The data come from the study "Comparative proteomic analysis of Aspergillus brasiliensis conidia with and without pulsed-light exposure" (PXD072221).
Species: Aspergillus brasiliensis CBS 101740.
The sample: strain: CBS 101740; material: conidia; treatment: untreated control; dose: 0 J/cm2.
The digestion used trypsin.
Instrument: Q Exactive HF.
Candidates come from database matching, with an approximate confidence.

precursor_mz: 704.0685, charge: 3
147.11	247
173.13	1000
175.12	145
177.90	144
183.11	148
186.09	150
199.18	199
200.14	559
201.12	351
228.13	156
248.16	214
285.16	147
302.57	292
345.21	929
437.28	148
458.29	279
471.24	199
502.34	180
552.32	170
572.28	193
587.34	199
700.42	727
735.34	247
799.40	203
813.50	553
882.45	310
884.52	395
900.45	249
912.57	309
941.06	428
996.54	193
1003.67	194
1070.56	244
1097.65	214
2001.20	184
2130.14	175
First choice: TVFSHVQTIGQVLLELPTK (prob. 99%)
Mods: none
Molecular formula: C97H160N24O28
Calculated monoisotopic mass: 2109.1834 Da
Matched intensity: 69%
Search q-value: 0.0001
Protein's organism: Aspergillus brasiliensis
Neutral mass: 2109.184 Da
Peak assignments: 147.11 -> y1; 248.16 -> y2; 345.21 -> y3; 458.29 -> y4; 587.34 -> y5; 700.42 -> y6; 813.50 -> y7; 912.57 -> y8; 1097.65 -> y10; 201.12 -> b2; 572.28 -> b5; 799.40 -> b7; 900.45 -> b8; 1070.56 -> b10; 183.11 -> b2-H2O; 882.45 -> b8-H2O; 173.13 -> a2; 186.09 -> internal GQ; 200.14 -> internal VQ-CO; 228.13 -> internal VQ; 285.16 -> internal GQV